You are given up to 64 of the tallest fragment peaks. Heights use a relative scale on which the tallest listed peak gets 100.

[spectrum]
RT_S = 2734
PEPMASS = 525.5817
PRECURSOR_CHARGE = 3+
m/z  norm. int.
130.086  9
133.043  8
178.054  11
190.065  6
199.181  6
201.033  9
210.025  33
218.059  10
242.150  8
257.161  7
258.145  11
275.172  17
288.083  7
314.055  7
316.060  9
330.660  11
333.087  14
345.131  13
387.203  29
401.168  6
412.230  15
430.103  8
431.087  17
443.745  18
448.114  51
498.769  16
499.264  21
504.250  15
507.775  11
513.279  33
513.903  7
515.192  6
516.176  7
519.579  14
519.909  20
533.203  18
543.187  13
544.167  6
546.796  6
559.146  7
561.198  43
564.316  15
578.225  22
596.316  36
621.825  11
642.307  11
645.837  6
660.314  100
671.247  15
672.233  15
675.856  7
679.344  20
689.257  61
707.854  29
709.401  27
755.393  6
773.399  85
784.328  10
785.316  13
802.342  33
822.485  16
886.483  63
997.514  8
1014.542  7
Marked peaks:
275.172 → y2 +QK
412.230 → y3 +H
513.279 → y4 +T
660.314 → y5 +M[Oxidation]
330.660 → y5++
773.399 → y6 +I
387.203 → y6++
886.483 → y7 +L
443.745 → y7++
1014.542 → y8 +Q
507.775 → y8++
564.316 → y9++ +L
621.825 → y10++ +D
679.344 → y11++ +D
707.854 → y12++ +G
218.059 → b2 +C[Carbamidomethyl]G
333.087 → b3 +D
448.114 → b4 +D
561.198 → b5 +L
689.257 → b6 +Q
802.342 → b7 +L
130.086 → y1-NH3
257.161 → y2-H2O
258.145 → y2-NH3
596.316 → y5-CH4SO
642.307 → y5-H2O
709.401 → y6-CH4SO
755.393 → y6-H2O
822.485 → y7-CH4SO
997.514 → y8-NH3
498.769 → y8-H2O++
499.264 → y8-NH3++
675.856 → y12-CH4SO++
430.103 → b4-H2O
543.187 → b5-H2O
671.247 → b6-H2O
672.233 → b6-NH3
784.328 → b7-H2O
785.316 → b7-NH3
133.043 → a1
190.065 → a2
533.203 → a5
504.250 → p-CH4SO+++
519.579 → p-H2O+++
519.909 → p-NH3+++
242.150 → int. LQ
288.083 → int. GDD
401.168 → int. GDDL
Top hit: C[Carbamidomethyl]GDDLQLIM[Oxidation]THQK
Confidence: near certain
Mods: carbamidomethylation on C1 and oxidation on M9 | Bonds covered: 11 of 12 | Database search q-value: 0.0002 | From protein: Fructose-1,6-bisphosphate aldolase/phosphatase (fbp, A0A916NZ79) | Residues: 50-62 | Precursor neutral mass: 1573.723 Da

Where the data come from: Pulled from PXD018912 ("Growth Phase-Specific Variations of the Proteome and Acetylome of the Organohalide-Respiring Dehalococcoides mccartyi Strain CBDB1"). The origin of the sample is Dehalococcoides mccartyi CBDB1. The study examines how the proteome and the lysine acetylome of the organohalide-respiring bacterium Dehalococcoides mccartyi strain CBDB1 change across growth phases when it grows on 1,2,3-trichlorobenzene. Triplicate cultures were harvested in exponential and stationary phase. A second experiment also covered the inoculum and a control culture without electron acceptor, alongside transcript quantification of reductive dehalogenase genes. Sample conditions: strain: CBDB1; material: cells; medium: carbonate-buffered synthetic medium with acetate, hydrogen and 1,2,3-trichlorobenzene. The digesting enzyme was trypsin.